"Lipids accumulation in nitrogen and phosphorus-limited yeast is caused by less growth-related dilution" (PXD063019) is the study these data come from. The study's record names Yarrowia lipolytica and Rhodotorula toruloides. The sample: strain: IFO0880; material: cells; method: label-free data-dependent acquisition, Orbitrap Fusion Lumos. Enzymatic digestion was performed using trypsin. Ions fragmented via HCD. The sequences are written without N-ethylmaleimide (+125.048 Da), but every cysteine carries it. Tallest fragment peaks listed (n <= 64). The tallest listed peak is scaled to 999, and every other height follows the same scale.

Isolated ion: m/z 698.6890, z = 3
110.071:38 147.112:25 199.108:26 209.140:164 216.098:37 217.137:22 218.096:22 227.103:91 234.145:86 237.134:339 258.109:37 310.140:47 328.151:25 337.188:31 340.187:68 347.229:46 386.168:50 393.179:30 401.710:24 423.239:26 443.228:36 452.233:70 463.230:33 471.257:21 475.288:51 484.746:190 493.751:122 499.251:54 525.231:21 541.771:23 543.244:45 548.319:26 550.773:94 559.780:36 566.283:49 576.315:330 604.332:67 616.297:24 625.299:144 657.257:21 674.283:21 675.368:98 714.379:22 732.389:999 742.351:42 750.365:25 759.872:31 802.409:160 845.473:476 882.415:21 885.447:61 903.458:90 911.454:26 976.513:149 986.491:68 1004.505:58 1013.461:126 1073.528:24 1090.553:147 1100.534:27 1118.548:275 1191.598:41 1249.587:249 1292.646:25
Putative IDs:
1. HVPELPETTNMIGAEQISK [0.99]
PTMs: none; Chemical formula: C90H148N24O31S; Theoretical neutral mass: 2093.0463 Da; Backbone bonds with an ion: 16 of 18; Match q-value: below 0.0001; Observed mass: 2093.045 Da; Residues the ladder does not order: H1-V2, P3-E4
Marked peaks: 110.071 [imm H] | 147.112 [y1] | 199.108 [PE-CO internal] | 209.140 [a2] | 216.098 [TN internal] | 227.103 [PE internal] | 234.145 [y2] | 237.134 [b2] | 258.109 [EQ internal] | 310.140 [PET-H2O internal] | 328.151 [PET internal] | 337.188 [b6++] | 340.187 [PEL internal] | 347.229 [y3] | 386.168 [GAEQ internal] | 401.710 [b7++] | 423.239 [y8++] | 443.228 [b8-H2O++] | 452.233 [b8++] | 463.230 [b4] | 475.288 [y4] | 493.751 [b9-H2O++] | 543.244 [PETTN internal] | 548.319 [a5] | 550.773 [b10-H2O++] | 559.780 [b10++] | 566.283 [PELPE internal] | 576.315 [b5] | 604.332 [y5] | 616.297 [b11-H2O++] | 625.299 [b11++] | 674.283 [PETTNM internal] | 675.368 [y6] | 714.379 [y7-H2O] | 732.389 [y7] | 759.872 [y14++] | 802.409 [b7] | 845.473 [y8] | 885.447 [b8-H2O] | 903.458 [b8] | 976.513 [y9] | 986.491 [b9-H2O] | 1004.505 [b9] | 1073.528 [y10-NH3] | 1090.553 [y10] | 1100.534 [b10-H2O] | 1118.548 [b10] | 1191.598 [y11] | 1249.587 [b11] | 1292.646 [y12]